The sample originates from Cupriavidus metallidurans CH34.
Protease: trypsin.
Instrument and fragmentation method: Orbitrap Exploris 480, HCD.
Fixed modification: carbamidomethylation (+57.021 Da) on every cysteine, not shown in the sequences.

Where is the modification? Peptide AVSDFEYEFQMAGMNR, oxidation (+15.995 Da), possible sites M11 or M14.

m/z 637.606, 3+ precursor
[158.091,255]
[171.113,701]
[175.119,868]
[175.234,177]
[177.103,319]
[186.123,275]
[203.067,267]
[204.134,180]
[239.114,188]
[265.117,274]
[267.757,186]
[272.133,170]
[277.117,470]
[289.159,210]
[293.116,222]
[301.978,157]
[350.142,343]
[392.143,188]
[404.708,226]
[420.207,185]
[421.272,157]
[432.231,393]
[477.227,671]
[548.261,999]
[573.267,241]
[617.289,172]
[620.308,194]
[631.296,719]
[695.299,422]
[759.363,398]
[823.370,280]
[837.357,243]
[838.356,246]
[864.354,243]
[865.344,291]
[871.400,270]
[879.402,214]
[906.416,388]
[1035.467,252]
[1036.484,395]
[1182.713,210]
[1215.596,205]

Site = M11; peptide = AVSDFEYEFQM[Oxidation]AGMNR. Looking at y4²⁺ at 239.114, y4 at 477.227 and y5 at 548.261, the match is with M11, not with M14.

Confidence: confident, 99%
Peak labels: 175.119: y1 +R; 289.159: y2 +N; 420.207: y3 +M; 477.227: y4 +G; 239.114: y4²⁺; 548.261: y5 +A; 695.299: y6 +M[Oxidation]; 823.370: y7 +Q; 171.113: b2 +AV; 158.091: y1-NH3; 272.133: y2-NH3; 631.296: y6-CH4SO; 1035.467: y9-CH4SO; 392.143: int DFE